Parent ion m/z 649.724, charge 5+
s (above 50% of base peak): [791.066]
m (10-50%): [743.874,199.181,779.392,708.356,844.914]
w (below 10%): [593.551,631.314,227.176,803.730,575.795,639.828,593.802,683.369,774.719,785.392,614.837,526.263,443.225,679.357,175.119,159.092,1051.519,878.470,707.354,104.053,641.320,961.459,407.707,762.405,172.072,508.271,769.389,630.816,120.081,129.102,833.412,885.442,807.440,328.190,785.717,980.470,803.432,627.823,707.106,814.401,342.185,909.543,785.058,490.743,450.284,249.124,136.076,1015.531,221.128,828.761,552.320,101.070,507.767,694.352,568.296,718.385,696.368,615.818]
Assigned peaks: 175.119 (y1) | 718.385 (y6) | 833.412 (y7) | 490.743 (y8++) | 1051.519 (y9) | 526.263 (y9++) | 575.795 (y10++) | 639.828 (y11++) | 696.368 (y12++) | 172.072 (b2) | 630.816 (y11-H2O++) | 631.314 (y11-NH3++) | 101.070 (Imm-Q) | 120.081 (Imm-F) | 136.076 (Imm-Y)
Likeliest peptide: GNTFAQIKTEDKDGYNAIQVAFDAQKESR, fairly high
Intensity explained: 15% | Bond coverage: 9 of 28 | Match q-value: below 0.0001 | Organism: Akkermansia muciniphila | Neutral mass: 3243.584 Da | Order taken from the database: G1-N2, T3-A17, A24-S28
Further peaks fit a co-eluting peptide: LLPLRNAMMAAGQQSHALEDFKR (4+), giving 227.176 (b2) | 450.284 (y3) | 694.352 (y5) | 807.440 (y6) | 878.470 (y7) | 1015.531 (y8)

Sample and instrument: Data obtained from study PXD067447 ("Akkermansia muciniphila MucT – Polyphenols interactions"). Species of origin: Akkermansia muciniphila ATCC BAA-835. The sample: strain: MucT (ATCC BAA-835); material: cells; medium: basal medium; treatment: vehicle control; time: 12 h. The proteins underwent trypsin digestion. The peptide ions were fragmented by HCD; the mass spectrometer was Orbitrap Exploris 480.